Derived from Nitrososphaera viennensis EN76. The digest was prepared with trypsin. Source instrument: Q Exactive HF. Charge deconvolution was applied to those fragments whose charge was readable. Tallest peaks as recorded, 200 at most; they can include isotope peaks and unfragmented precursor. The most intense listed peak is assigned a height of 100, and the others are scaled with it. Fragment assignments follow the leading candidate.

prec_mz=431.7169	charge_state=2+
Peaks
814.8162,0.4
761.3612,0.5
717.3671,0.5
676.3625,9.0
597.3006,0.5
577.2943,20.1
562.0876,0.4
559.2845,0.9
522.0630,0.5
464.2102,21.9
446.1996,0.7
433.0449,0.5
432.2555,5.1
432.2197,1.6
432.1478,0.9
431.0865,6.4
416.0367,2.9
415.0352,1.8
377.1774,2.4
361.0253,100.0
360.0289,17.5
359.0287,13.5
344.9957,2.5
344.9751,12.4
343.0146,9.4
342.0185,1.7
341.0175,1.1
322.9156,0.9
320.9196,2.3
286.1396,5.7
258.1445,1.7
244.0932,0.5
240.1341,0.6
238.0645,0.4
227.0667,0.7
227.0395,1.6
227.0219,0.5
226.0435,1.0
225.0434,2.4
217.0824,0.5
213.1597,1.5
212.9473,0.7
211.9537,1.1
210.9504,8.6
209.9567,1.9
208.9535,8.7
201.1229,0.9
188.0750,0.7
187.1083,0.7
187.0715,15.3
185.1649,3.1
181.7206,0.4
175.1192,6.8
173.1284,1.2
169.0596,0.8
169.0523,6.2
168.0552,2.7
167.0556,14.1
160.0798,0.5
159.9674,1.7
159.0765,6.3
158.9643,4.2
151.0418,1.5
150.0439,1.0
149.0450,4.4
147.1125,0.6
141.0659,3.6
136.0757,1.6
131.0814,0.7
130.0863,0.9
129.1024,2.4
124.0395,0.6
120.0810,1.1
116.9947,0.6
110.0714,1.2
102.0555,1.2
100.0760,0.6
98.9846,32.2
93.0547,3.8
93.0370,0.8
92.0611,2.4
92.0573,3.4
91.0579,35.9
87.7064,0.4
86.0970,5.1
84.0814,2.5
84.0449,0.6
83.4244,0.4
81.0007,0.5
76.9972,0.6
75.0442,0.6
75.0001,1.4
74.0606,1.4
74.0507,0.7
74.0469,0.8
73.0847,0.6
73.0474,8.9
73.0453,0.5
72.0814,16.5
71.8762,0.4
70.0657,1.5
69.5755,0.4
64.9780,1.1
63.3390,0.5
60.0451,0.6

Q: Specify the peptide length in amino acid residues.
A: 8 amino acid residues.

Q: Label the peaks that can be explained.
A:
175.1192  y1 +R
377.1774  y3 +SD
464.2102  y4 +S
577.2943  y5 +L
676.3625  y6 +V
187.0715  b2 +GE
286.1396  b3 +V
446.1996  y4-H2O
559.2845  y5-H2O
159.0765  a2
258.1445  a3
60.0451  Imm-S
72.0814  Imm-V
84.0449  Imm-E-H2O
86.0970  Imm-L/I
102.0555  Imm-E
73.0847  Imm-V isotope
160.0798  a2 isotope
188.0750  b2 isotope

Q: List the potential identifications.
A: GEVLSSDR (98%)